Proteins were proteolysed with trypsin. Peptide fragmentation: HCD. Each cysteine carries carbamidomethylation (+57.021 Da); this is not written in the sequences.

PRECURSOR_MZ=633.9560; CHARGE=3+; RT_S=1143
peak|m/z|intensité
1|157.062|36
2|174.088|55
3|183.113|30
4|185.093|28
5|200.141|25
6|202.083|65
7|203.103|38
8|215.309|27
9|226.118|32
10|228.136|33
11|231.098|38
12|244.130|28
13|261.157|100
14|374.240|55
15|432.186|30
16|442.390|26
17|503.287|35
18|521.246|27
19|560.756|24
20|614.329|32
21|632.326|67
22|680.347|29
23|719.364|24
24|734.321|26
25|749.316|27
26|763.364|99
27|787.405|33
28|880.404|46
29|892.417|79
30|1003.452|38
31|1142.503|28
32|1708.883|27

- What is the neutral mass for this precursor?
  Applying (m/z − 1.00728) × 3 yields 1898.846 Da.

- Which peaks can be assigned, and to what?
  261.157 y_2 | 374.240 y_3 | 503.287 y_4 | 632.326 y_5 | 763.364 y_6 | 892.417 y_7 | 202.083 b_2 | 880.404 b_8 | 244.130 y_2-NH3 | 1003.452 y_8-NH3 | 749.316 y_12-NH3²⁺ | 734.321 b_7-NH3 | 432.186 b_8-NH3²⁺ | 174.088 a_2 | 200.141 internal LN-CO | 228.136 internal LN

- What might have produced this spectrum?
  NSLAHNNEQEMEELNK
Estimated confidence: almost certain